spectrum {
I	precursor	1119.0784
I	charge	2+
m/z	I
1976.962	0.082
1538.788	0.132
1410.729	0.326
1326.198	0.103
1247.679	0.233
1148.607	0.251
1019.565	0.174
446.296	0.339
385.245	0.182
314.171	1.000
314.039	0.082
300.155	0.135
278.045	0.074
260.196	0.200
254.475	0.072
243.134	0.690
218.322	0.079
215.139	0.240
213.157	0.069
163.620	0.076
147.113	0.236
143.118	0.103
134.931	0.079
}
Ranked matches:
1) IEAVTGQGAYVEMNSQISVLK 0.99
Formula: C97H161N25O33S | Calculated mass: 2236.1409 Da | Precursor error: +0.6 ppm | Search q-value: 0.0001 | Order not fixed by the main ion series: I1-E2, V4-Q7, G8-A9, M13-I17, S18-V19
Fragment ions: 314.171 -> b3, 243.134 -> b2, 446.296 -> y4, 1410.729 -> y12, 1148.607 -> y10, 215.139 -> a2, 147.113 -> y1, 1247.679 -> y11, 260.196 -> y2, 1019.565 -> y9, 300.155 -> EAV internal, 1538.788 -> y14

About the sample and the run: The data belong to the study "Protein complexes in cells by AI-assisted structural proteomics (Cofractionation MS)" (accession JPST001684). The sample was sourced from Bacillus subtilis subsp. subtilis str. 168. Sample conditions: strain: 168. Protein cleavage by trypsin. Mass spectrometer: Q Exactive.